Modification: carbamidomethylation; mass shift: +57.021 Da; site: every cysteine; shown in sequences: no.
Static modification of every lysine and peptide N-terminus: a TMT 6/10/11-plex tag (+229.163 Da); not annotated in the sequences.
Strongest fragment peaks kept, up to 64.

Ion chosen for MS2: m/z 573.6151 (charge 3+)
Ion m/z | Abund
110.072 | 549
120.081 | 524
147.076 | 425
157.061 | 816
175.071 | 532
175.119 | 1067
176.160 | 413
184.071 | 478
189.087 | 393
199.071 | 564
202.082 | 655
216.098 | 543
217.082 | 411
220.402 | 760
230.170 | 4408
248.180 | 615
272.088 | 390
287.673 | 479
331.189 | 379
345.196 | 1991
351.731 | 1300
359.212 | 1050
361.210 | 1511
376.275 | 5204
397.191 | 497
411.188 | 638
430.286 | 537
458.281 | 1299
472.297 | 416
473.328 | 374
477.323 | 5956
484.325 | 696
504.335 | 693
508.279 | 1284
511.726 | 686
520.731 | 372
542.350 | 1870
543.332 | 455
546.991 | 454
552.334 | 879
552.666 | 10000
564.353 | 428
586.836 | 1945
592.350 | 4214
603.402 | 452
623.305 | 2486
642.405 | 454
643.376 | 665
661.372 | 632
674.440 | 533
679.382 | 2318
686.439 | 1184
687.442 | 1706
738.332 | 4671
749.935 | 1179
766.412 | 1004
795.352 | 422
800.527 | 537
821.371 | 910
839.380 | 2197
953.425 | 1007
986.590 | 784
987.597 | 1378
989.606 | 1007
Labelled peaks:
imm(F)	120.081
int. SS-28	147.076
int. SS-18	157.061
int. SS	175.071
int. NS-18	184.071
int. DT-28	189.087
int. DT-18	199.071
int. NS	202.082
int. TN	216.098
int. DT	217.082
intact tag	230.170
y3-18^2	287.673
y4-18^2	331.189
b1	361.210
y1	376.275
y2	477.323
b2	508.279
y3	592.350
b3	623.305
y4-18	661.372
y4	679.382
b4	738.332
y5	766.412
b5-18	821.371
b5	839.380
b6	953.425
Interpretation: MFDDTNSSDTK, probability 0.99
PTMs: only the fixed ones | Chemical formula: C66[13C]8H117N15[15N]2O27S | Mass error: +0.0 ppm | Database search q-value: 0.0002 | Source protein: HyaD/HybD family hydrogenase maturation endopeptidase (hybD, A0A6P1ZK69) | Location: 1-11 | Species: Oceanidesulfovibrio marinus
Probable second peptide in the scan: ELAVGAK, charge 2, m/z 573.37; its peaks: b2 472.297, y3 504.335, b3 543.332, y4 603.402, b4 642.405, y5 674.440

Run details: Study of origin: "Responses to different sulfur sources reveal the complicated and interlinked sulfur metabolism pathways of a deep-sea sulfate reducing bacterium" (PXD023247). Sample origin: Oceanidesulfovibrio marinus. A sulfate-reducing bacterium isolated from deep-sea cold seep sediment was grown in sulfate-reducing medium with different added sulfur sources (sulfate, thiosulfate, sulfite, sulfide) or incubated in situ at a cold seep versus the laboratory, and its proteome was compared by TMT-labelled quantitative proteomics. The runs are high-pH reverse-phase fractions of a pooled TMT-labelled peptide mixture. Sample conditions: run type: fraction series; strain: CS1; material: cells. Peptides were generated by digestion with trypsin. Fragment spectra were generated by HCD and measured on Q Exactive Plus.